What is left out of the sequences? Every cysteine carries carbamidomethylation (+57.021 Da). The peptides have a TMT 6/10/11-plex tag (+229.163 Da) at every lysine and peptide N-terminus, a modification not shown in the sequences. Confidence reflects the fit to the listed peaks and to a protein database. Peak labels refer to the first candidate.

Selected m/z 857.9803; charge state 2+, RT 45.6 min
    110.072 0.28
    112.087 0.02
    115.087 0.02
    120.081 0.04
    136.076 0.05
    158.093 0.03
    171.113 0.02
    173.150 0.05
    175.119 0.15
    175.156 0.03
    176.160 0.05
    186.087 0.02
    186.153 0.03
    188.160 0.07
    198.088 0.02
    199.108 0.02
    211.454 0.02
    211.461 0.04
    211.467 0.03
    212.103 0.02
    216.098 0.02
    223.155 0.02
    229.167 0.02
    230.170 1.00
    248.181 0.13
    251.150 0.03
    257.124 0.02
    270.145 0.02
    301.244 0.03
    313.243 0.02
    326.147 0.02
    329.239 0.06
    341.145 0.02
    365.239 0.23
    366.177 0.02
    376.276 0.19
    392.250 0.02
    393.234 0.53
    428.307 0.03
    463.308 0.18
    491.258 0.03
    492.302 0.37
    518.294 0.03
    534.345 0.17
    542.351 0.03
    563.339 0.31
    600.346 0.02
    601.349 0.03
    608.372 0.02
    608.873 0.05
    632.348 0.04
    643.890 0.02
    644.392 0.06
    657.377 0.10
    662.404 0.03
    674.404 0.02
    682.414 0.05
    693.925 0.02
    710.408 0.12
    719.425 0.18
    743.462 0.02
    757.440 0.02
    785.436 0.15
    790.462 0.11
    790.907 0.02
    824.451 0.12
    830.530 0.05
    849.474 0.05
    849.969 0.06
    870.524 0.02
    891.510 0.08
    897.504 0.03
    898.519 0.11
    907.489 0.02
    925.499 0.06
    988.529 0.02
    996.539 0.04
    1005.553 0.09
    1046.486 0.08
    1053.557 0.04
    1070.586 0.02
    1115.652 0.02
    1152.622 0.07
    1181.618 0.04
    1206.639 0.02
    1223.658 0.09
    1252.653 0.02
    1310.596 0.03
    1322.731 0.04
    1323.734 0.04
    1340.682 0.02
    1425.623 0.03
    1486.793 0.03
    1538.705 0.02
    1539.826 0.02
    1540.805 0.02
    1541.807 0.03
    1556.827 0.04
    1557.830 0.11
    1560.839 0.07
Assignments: 376.276 y1 +K | 463.308 y2 +S | 534.345 y3 +A | 662.404 y4 +Q | 719.425 y5 +G | 790.462 y6 +A | 891.510 y7 +T | 1005.553 y8 +N | 1152.622 y9 +F | 1223.658 y10 +A | 1322.731 y11 +V | 393.234 b1 +Y | 492.302 b2 +V | 563.339 b3 +A | 710.408 b4 +F | 824.451 b5 +N | 925.499 b6 +T | 996.539 b7 +A | 1053.557 b8 +G | 1181.618 b9 +Q | 1252.653 b10 +A | 644.392 y4-H2O | 988.529 y8-NH3 | 1206.639 y10-NH3 | 907.489 b6-H2O | 365.239 a1 | 682.414 a4 | 897.504 a6 | 849.474 p-NH3 2+ | 158.093 int(GQ-CO) | 171.113 int(VA) | 186.087 int(GQ) | 198.088 int(NT-H2O) | 216.098 int(NT) | 257.124 int(AGQ) | 120.081 Imm-F | 136.076 Imm-Y | 230.170 cleaved tag | 849.969 p-NH3 2+ iso1 | 1323.734 y11 iso1
ID: YVAFNTAGQASK, 99%
Modifications: only the fixed ones | Calculated mass: 1713.9456 Da | Precursor error: +0.3 ppm | Matched intensity: 64% | Bonds covered: 11 of 11 | Order not shown by the fragments: none

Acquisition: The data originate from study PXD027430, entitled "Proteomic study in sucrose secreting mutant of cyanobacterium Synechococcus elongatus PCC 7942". This one is from Synechococcus elongatus PCC 7942 = FACHB-805. Proteins were subjected to digestion with trypsin. The experiment used Q Exactive HF as its mass spectrometer.